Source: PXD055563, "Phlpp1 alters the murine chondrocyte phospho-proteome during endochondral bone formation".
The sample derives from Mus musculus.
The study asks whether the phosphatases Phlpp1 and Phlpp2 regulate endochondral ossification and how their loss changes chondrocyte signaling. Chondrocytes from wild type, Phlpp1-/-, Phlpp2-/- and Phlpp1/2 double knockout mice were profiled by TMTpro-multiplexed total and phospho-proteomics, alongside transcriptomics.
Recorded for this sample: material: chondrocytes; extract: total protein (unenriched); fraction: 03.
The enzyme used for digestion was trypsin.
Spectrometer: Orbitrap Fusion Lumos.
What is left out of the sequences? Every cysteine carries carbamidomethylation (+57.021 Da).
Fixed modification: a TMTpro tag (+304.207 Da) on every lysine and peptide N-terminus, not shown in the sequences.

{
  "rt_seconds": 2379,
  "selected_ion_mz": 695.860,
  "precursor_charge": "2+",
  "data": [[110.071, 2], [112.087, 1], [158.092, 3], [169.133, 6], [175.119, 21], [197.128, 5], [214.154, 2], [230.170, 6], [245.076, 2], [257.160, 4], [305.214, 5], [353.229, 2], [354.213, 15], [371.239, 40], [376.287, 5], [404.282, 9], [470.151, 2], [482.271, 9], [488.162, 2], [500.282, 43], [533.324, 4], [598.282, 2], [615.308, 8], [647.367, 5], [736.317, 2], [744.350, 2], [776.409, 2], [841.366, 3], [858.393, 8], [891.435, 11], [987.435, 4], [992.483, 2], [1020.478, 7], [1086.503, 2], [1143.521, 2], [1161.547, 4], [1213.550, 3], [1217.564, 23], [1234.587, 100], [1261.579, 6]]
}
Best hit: VENEDEPVR
Est. probability: 99%
Protein match: Isoform 2 of Phosphatidylinositol 4-kinase beta (Pi4kb, Q8BKC8-2)
Taxon: Mus musculus
Matched peaks:
175.119  y1
371.239  y3
500.282  y4
615.308  y5
744.350  y6
858.393  y7
987.435  y8
404.282  b1
533.324  b2
647.367  b3
776.409  b4
891.435  b5
1020.478  b6
158.092  y1-NH3
257.160  y2-NH3
353.229  y3-H2O
354.213  y3-NH3
482.271  y4-H2O
598.282  y5-NH3
841.366  y7-NH3
376.287  a1
992.483  a6
169.133  internal-PV-CO
197.128  internal-PV
245.076  internal-ED
488.162  internal-ENED
112.087  imm. R-NH3
305.214  intact tag